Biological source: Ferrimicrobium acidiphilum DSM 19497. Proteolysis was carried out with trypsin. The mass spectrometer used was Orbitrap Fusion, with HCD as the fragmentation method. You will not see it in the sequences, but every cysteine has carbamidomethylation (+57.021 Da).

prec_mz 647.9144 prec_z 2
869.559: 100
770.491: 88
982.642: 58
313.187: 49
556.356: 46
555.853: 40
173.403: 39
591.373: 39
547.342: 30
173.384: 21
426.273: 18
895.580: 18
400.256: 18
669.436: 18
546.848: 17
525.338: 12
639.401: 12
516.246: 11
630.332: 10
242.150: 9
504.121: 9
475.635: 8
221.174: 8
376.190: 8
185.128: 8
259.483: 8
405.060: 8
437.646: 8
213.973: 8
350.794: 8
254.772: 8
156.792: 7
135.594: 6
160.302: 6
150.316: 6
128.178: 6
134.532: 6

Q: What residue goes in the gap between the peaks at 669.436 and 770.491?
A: Taking the difference yields 101.055, in agreement with threonine (T), residue mass 101.048.

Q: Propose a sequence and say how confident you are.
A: {"LAQLVTIRPGVK": "99%"}

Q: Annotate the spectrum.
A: y4 at 400.26 | y5 at 556.36 | y6 at 669.44 | y7 at 770.49 | y8 at 869.56 | y9 at 982.64 | y10^2+ at 555.85 | y11^2+ at 591.37 | b2 at 185.13 | b3 at 313.19 | b4 at 426.27 | b5 at 525.34 | b8 at 895.58 | y10-H2O^2+ at 546.85 | y10-NH3^2+ at 547.34 | prec-NH3^2+ at 639.40 | internal QL at 242.15